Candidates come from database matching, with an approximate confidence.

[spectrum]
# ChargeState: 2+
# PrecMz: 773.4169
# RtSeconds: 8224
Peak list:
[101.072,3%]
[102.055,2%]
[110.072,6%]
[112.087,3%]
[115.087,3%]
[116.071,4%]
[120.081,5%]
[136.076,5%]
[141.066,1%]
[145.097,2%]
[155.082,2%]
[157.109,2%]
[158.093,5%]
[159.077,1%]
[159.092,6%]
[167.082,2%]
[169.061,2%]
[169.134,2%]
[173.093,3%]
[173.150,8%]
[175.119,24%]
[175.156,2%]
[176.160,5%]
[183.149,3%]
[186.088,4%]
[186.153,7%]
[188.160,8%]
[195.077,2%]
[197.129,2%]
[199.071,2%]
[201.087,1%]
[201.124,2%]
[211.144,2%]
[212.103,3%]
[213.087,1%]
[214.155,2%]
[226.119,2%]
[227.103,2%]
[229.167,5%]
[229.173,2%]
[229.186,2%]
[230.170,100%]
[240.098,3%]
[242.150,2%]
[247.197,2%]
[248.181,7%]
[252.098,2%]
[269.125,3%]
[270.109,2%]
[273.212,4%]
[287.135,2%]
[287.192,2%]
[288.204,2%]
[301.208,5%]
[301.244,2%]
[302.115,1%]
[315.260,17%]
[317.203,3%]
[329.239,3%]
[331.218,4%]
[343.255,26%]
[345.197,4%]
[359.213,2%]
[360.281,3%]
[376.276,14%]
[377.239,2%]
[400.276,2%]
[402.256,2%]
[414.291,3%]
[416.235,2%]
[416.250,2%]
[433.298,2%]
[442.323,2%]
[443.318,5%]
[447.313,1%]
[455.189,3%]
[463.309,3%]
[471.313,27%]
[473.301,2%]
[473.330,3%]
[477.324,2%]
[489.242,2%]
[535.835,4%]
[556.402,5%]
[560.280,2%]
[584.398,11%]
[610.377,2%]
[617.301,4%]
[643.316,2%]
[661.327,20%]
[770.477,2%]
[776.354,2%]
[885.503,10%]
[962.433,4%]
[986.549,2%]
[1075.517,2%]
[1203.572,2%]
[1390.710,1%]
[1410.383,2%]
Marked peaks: 175.119 y1 +R | 489.242 y4 +GQE | 560.280 y5 +A | 661.327 y6 +T | 776.354 y7 +D | 962.433 y8 +W | 1075.517 y9 +I | 1203.572 y10 +Q | 343.255 b1 +(tmt)-L | 471.313 b2 +Q | 584.398 b3 +I | 770.477 b4 +W | 885.503 b5 +D | 986.549 b6 +T | 157.109 y1-H2O | 158.093 y1-NH3 | 287.135 y2-NH3 | 643.316 y6-H2O | 315.260 a1 | 443.318 a2 | 556.402 a3 | 101.072 imm Q | 102.055 imm E | 112.087 imm R-NH3 | 159.092 imm W | 230.170 cleaved tag
Likeliest peptide: (tmt)-LQIWDTAGQER
Conf.: high
Other possibilities: none
Modifications: a TMT 6/10/11-plex tag on the N-terminus; Elemental formula: C65[13C]4H109N18[15N]O21; Calculated monoisotopic mass: 1544.8150 Da; Mass error: +2.7 ppm; Share of listed intensity explained: 57%; Bond coverage: 8 of 10; Precursor neutral mass: 1544.819 Da

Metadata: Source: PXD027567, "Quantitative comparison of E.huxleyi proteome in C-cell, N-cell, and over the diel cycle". The sample comes from Emiliania huxleyi. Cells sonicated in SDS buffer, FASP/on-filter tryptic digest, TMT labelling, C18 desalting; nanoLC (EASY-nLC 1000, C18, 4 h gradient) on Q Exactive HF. Proteins were proteolysed with trypsin. Instrument: Q Exactive HF (fragmentation by HCD).